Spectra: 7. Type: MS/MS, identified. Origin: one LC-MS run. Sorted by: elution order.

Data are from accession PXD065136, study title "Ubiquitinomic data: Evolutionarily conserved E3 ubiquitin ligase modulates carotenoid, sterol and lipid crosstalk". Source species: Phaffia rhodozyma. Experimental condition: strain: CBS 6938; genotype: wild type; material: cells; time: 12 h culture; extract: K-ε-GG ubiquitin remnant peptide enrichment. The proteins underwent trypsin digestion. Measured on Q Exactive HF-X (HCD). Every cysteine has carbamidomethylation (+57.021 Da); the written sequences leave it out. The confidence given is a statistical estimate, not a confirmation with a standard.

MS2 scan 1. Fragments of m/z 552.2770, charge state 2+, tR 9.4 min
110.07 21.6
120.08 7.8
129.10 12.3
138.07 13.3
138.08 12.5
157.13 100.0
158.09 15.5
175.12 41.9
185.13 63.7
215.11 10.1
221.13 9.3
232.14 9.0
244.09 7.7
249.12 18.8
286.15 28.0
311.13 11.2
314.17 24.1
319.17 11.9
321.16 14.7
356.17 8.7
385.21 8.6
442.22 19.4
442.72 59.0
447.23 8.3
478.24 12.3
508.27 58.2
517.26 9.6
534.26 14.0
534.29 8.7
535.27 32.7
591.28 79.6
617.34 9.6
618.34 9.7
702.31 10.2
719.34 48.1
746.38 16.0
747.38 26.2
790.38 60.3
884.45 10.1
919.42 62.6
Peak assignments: y1 = 175.12 | y2 = 232.14 | y3 = 319.17 | y4 = 447.23 | y5 = 534.26 | y6 = 591.28 | y7 = 719.34 | y8 = 790.38 | y9 = 919.42 | b2 = 185.13 | b3 = 314.17 | b4 = 385.21 | y1-NH3 = 158.09 | y2-NH3 = 215.11 | y7-NH3 = 702.31 | a2 = 157.13
Proposed sequence: AIEAQGSQSGR
Probability: 99%
Also possible: none found
PTMs: none | Cleavages seen: 9 of 10 | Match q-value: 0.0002 | Protein: Peptidyl-prolyl cis-trans isomerase (A0A0F7SET7) | Taxon: Phaffia rhodozyma

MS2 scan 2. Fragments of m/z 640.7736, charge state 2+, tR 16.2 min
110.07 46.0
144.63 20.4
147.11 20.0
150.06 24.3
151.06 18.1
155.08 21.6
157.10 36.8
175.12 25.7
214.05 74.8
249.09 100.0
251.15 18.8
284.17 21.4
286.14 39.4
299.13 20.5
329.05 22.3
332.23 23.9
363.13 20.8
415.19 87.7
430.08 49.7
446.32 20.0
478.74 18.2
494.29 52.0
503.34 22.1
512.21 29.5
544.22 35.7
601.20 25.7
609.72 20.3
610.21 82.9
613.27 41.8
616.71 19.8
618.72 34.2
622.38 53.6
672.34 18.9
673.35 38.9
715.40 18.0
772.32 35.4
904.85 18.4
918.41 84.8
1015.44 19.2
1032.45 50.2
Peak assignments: y1 = 147.11 | y2 = 284.17 | y7 = 918.41 | y8 = 1032.45 | b2 = 249.09 | b3 = 363.13 | y8-NH3 = 1015.44 | b3-CH4SO = 299.13 | immonium H = 110.07
Proposed sequence: TM[Oxidation]NPNYMEHK
Probability: 90%
Also possible: none found
PTMs: oxidation on M2 | Cleavages seen: 4 of 9 | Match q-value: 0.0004 | Protein: Pkinase-domain-containing protein (A0A0F7SEJ6) | Taxon: Phaffia rhodozyma

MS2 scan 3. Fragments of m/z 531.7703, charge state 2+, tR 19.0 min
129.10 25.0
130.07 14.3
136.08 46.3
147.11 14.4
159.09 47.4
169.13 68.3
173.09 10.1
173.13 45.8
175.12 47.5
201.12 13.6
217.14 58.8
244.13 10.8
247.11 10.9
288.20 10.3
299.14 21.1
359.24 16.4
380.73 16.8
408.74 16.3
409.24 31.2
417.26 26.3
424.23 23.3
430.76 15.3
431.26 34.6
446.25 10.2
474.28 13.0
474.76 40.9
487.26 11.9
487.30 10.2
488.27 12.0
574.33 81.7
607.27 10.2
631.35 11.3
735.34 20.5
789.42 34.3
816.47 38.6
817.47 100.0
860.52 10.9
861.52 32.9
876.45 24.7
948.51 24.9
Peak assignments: y1 = 175.12 | y2 = 417.26 | y4 = 631.35 | y6 = 789.42 | y7 = 876.45 | immonium W = 159.09
Proposed sequence: WSSAVDK[GG]R
Probability: 99%
Also possible: none found
PTMs: a diglycine remnant of ubiquitin on K7 | Cleavages seen: 5 of 7 | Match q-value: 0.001 | Protein: Uncharacterized protein (A0A0F7SPC3) | Taxon: Phaffia rhodozyma

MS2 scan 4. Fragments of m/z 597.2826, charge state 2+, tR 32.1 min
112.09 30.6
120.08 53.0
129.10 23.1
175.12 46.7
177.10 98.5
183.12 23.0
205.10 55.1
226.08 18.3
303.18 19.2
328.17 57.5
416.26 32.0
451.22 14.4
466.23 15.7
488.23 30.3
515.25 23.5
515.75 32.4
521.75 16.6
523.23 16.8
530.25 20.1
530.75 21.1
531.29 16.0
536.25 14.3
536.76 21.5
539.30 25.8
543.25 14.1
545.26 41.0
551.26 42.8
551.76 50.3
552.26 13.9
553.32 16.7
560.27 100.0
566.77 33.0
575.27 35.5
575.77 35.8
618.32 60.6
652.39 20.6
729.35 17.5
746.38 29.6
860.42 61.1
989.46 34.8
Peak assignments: y1 = 175.12 | y2 = 303.18 | y3 = 416.26 | y4 = 531.29 | y5 = 618.32 | y6 = 746.38 | y7 = 860.42 | y8 = 989.46 | b2 = 205.10 | y6-NH3 = 729.35 | a2 = 177.10 | immonium R-NH3 = 112.09 | immonium F = 120.08
Proposed sequence: GFENQSDLQR
Probability: 99%
Also possible: none found
PTMs: none | Cleavages seen: 8 of 9 | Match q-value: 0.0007 | Protein: Uncharacterized protein (A0A0F7SGZ2) | Taxon: Phaffia rhodozyma

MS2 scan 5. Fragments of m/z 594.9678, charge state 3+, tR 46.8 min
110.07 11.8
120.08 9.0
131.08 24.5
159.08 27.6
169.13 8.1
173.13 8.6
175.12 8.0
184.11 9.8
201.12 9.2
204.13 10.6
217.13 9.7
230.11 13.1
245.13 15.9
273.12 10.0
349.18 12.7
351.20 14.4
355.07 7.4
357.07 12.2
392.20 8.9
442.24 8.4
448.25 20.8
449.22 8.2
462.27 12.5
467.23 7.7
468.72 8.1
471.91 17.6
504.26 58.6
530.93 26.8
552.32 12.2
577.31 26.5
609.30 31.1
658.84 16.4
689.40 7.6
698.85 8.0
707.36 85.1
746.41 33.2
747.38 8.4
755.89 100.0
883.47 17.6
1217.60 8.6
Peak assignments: y1 = 175.12 | y3 = 349.18 | y4 = 462.27 | y6 = 689.40 | y7 = 746.41 | y8 = 883.47 | y8²⁺ = 442.24 | y11 = 1217.60 | y11²⁺ = 609.30 | y12²⁺ = 658.84 | y13²⁺ = 707.36 | y14²⁺ = 755.89 | y14³⁺ = 504.26 | b2 = 159.08 | b3 = 273.12 | b5 = 467.23 | y13-NH3²⁺ = 698.85 | y14-NH3²⁺ = 747.38 | b5-H2O = 449.22 | a2 = 131.08 | internal IS-CO = 173.13 | internal IS = 201.12 | internal PPVG = 351.20 | immonium H = 110.07
Proposed sequence: SANPPVGNYHGNIISSR
Probability: 99%
Also possible: none found
PTMs: none | Cleavages seen: 11 of 16 | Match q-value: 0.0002 | Protein: Mitochondrial ribosomal protein MRP51, fungi (A0A0F7SKT7) | Taxon: Phaffia rhodozyma

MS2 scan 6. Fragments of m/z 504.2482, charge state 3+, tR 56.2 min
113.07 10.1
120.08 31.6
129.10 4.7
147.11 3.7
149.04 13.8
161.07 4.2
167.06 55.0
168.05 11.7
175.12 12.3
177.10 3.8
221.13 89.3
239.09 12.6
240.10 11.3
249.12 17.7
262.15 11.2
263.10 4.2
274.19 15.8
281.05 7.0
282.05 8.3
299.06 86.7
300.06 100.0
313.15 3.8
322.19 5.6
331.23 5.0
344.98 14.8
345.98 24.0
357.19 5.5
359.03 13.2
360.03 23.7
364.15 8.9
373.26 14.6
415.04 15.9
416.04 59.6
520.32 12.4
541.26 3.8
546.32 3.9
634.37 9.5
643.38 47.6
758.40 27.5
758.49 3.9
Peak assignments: y1 = 175.12 | y2 = 274.19 | y3 = 373.26 | y4 = 520.32 | y5 = 634.37 | b3 = 357.19 | immonium F = 120.08
Proposed sequence: GGK[GG]FEDENFVVR
Probability: 90%
Also possible: none found
PTMs: a diglycine remnant of ubiquitin on K3 | Cleavages seen: 6 of 11 | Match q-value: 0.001 | Protein: Peptidyl-prolyl cis-trans isomerase (A0A0F7SQI1) | Taxon: Phaffia rhodozyma
Probable co-eluting peptide: TFDPSQLAK [z=2] - y1 = 147.11 | b2 = 249.12 | y3 = 331.23 | b3 = 364.15 | y5 = 546.32 | y6 = 643.38 | y7 = 758.40

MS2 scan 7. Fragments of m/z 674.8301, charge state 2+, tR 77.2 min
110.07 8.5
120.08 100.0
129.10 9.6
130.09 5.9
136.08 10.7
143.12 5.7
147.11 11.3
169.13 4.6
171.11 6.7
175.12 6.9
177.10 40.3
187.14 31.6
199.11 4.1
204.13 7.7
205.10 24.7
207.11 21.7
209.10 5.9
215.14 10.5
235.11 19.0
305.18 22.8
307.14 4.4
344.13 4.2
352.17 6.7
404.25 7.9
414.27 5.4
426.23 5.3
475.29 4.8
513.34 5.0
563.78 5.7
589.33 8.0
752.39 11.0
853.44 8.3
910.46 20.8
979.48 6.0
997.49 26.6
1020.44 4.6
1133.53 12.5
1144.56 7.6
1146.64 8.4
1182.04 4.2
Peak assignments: y1 = 147.11 | y2 = 204.13 | y3 = 305.18 | y4 = 404.25 | y5 = 475.29 | y6 = 589.33 | y7 = 752.39 | y8 = 853.44 | y9 = 910.46 | y10 = 997.49 | y11 = 1144.56 | b2 = 205.10 | b3 = 352.17 | y1-H2O = 129.10 | y1-NH3 = 130.09 | y10-H2O = 979.48 | y11-H2O²⁺ = 563.78 | a2 = 177.10 | internal AV-CO = 143.12 | internal AV = 171.11 | internal FS-CO = 207.11 | internal FS = 235.11 | immonium F = 120.08 | immonium Y = 136.08
Proposed sequence: GFFSGTYNAVTGK
Probability: 99%
Also possible: none found
PTMs: none | Cleavages seen: 11 of 12 | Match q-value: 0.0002 | Protein: Oxysterol-binding protein (A0A0F7SHK6) | Taxon: Phaffia rhodozyma